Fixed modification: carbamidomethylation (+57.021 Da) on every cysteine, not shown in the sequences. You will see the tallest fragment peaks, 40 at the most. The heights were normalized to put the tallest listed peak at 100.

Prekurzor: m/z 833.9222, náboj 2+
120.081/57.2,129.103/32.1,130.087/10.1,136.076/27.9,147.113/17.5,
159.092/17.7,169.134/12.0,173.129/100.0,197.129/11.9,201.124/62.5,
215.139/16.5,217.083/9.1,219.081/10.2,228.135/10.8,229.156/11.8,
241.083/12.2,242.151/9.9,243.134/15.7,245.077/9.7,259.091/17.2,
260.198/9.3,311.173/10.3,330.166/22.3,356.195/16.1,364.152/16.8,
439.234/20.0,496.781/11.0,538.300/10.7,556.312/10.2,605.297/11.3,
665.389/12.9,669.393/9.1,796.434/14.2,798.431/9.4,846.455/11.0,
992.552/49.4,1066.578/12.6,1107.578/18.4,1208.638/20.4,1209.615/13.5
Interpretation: SLEETDPVMYEILK
Estimated probability: 99%
PTMs: none; Molecular formula: C74H119N15O26S; Theoretical neutral mass: 1665.8171 Da; Cleavages seen: 9 of 13; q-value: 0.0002; Neutral mass: 1665.830 Da; Residues the ladder does not order: S1-L2, P7-V8, Y10-I12
Peak labels: 147.113 = y1; 260.198 = y2; 665.389 = y5; 796.434 = y6; 992.552 = y8; 496.781 = y8++; 1107.578 = y9; 1208.638 = y10; 201.124 = b2; 330.166 = b3; 129.103 = y1-H2O; 130.087 = y1-NH3; 173.129 = a2; 169.134 = int PV-CO; 197.129 = int PV; 215.139 = int LE-CO; 217.083 = int TD; 241.083 = int EE-H2O; 243.134 = int LE; 259.091 = int EE; 136.076 = Imm-Y

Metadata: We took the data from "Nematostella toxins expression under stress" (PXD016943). Source species: Nematostella vectensis. Conditions of this sample: material: whole polyps (3 females pooled); strain: North Carolina population; treatment: control (20 °C, normal conditions). The protein sample was treated with trypsin for digestion. Spectra were recorded on Q Exactive using HCD fragmentation.